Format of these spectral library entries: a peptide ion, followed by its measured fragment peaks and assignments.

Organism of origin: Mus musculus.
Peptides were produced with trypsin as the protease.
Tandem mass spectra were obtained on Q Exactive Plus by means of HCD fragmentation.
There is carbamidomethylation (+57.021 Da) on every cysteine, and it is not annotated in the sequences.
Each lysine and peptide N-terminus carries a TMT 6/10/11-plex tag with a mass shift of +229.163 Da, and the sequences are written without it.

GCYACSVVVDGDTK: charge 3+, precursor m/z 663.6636
110.071 15
120.081 9
133.043 27 imm(C(cam))
136.075 54 imm(Y)
139.050 9
141.102 6
157.060 7
159.112 9 int. SV-CO
169.097 6 int. SV-H2O
171.149 28 int. VV-CO
175.118 13
187.107 12 int. SV
188.159 7
199.143 11 int. VV
210.087 5
213.087 6
215.102 8 int. VD
230.170 93 tag ion
232.140 13
248.180 5
291.648 40
301.243 6
305.645 15
329.237 11
341.164 80
375.675 17
376.275 70 y1
410.185 30
419.191 14
428.306 8
447.221 45 b2
472.270 6
477.322 100 y2
483.780 6
574.339 5 y3-H2O
582.290 15 a3
586.313 9
592.349 18 y3
610.284 78 b3
631.358 8 y4-H2O
637.320 8
637.569 10
649.370 66 y4
653.325 11 a4
681.321 57 b4
746.386 11 y5-H2O
750.341 21
764.396 64 y5
798.391 7
813.356 12 a5
819.361 5
837.372 5
841.350 27 b5
845.453 7 y6-H2O
863.465 35 y6
899.432 5
900.384 13 a6
910.371 55 b6-H2O
928.382 53 b6
962.531 12 y7
999.454 11 a7
1009.437 8 b7-H2O
1027.451 26 b7
1126.519 8 b8
Match probability: 0.99